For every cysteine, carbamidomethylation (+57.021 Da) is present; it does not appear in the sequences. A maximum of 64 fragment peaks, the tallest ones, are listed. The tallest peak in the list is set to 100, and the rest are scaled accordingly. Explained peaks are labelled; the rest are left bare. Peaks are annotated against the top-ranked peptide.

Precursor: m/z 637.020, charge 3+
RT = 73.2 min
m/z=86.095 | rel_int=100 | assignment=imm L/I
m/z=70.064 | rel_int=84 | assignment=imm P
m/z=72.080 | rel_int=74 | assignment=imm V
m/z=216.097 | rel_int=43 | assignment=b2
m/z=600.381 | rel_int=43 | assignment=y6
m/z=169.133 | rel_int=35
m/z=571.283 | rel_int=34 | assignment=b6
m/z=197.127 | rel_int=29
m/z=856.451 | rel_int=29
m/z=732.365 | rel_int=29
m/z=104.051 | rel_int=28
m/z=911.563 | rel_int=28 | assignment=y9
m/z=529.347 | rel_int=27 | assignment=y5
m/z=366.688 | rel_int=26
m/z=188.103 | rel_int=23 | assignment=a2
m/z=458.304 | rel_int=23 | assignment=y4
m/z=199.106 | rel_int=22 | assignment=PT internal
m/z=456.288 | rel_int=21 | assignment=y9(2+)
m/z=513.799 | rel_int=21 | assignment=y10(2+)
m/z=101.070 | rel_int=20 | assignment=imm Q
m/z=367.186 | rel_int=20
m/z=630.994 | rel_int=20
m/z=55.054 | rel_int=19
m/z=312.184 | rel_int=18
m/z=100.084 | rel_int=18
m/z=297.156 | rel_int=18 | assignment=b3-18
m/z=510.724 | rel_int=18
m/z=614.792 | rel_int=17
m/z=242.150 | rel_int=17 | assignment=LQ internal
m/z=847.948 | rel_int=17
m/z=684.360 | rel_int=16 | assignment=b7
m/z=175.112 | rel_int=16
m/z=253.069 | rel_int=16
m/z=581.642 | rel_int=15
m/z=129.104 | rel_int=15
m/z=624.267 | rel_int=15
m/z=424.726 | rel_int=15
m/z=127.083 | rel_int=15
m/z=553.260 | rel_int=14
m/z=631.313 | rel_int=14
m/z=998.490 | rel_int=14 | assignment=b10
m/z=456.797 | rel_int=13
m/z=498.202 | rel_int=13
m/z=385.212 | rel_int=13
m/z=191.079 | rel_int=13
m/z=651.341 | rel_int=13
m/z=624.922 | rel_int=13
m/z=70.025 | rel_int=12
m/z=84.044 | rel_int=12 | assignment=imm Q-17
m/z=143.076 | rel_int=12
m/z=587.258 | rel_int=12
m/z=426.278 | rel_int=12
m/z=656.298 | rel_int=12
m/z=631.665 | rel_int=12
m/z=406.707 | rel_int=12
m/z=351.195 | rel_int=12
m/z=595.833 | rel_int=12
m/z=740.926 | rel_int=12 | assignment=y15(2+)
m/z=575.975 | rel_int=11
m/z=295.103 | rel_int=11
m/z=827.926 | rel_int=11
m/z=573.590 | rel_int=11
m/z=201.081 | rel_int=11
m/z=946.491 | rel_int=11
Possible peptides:
  NTVNAALQADPTLAAGLIR (confidence 0.99)
Elemental formula: C82H141N25O27
Bonds covered: 9 of 18
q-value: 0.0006
Protein: Peroxidase (L484_013081, W9RCB0)
Neutral mass: 1908.038 Da
Residues whose order the peaks leave open: N1-T2, V3-N4, Q8-A9, P11-L13, G16-R19

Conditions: The analysed material came from Morus alba. Peptides were produced with trypsin as the protease. The fragmentation method was CID, and the measurements were made on 6550 iFunnel Q-TOF LC/MS.